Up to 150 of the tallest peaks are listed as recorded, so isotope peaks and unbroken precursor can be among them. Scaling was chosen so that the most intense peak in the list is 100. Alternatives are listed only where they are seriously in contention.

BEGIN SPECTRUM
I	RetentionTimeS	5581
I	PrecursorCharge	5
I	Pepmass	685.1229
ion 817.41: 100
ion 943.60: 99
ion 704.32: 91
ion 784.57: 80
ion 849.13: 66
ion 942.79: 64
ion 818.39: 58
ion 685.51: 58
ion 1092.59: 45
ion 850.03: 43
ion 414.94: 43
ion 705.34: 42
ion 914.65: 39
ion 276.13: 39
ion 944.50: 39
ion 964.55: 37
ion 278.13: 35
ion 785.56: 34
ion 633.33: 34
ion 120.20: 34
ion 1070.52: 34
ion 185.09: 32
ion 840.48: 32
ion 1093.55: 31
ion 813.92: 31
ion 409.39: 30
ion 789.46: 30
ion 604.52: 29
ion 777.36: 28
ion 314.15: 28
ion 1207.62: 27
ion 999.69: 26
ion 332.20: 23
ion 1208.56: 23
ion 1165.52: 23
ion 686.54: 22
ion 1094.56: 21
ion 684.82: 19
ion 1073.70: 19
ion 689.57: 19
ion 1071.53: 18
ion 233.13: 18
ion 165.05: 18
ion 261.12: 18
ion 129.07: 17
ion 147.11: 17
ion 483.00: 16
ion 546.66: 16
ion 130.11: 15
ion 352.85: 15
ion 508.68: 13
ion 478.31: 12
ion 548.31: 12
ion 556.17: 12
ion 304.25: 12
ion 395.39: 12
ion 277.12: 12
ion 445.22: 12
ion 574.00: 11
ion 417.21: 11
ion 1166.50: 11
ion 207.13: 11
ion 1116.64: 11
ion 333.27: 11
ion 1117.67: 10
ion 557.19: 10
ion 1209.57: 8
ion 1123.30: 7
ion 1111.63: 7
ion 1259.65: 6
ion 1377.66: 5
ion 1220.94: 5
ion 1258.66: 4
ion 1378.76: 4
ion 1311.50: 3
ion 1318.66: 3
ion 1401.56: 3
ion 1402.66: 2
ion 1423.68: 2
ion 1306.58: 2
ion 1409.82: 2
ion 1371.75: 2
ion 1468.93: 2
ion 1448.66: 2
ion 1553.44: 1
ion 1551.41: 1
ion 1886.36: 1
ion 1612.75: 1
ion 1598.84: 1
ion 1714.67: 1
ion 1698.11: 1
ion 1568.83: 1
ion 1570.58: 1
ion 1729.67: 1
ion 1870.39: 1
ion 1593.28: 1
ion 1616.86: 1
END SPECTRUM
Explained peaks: y1 (147.11) | y2 (278.13) | y4 (478.31) | y7 (840.48) | y9 (1070.52) | y10 (1207.62) | y10++ (604.52) | y12 (1377.66) | y12++ (689.57) | y15++ (849.13) | y16++ (914.65) | y17++ (942.79) | y18++ (999.69) | y20++ (1116.64) | y21++ (1165.52) | y21+++ (777.36) | b2 (304.25) | b5 (633.33) | b6 (704.32) | b6++ (352.85) | b7 (817.41) | b7++ (409.39) | b8 (964.55) | b8++ (483.00) | b9 (1092.59) | b9++ (546.66) | b12 (1423.68) | y1-H2O (129.07) | y2-NH3 (261.12) | b11-H2O (1258.66) | b11-NH3 (1259.65) | a2 (276.13) | a7 (789.46) | y14++ or b21+++ (784.57) | Imm-F (120.20) | b6 13C (705.34) | b7 13C (818.39) | y9 13C (1071.53) | b9 13C (1093.55) | y10 13C (1208.56) | y12 13C (1378.76)
First choice: FRCPEALFQPSFLGMESCGIHETTFNSIMK via the M+1 peak, leaning, 75%; else FRCPEALFQPSFLGMESCGIHETTFN(+0.98)SIMK, doubtful, 5%
Neutral mass: 3420.578 Da (M+1 peak)

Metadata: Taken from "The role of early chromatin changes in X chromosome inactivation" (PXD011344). The origin of the sample is Mus musculus. Nuclear extracts, anti-FLAG M2 magnetic bead IP, on-bead trypsin/LysC digestion, C18 StageTip desalting; nano-LC on 50 cm C18 column, 100 min gradient, Orbitrap Fusion with HCD fragmentation and ion trap MS2; label-free quantification. Conditions of this sample: strain: TX1072 female embryonic stem cell line or derived clone; material: embryonic stem cell nuclear extract; extract: anti-FLAG immunoprecipitation, on-bead digest. Proteolysis: trypsin. These are HCD spectra acquired on Orbitrap Fusion. Fragment tolerance: 0.5 m/z.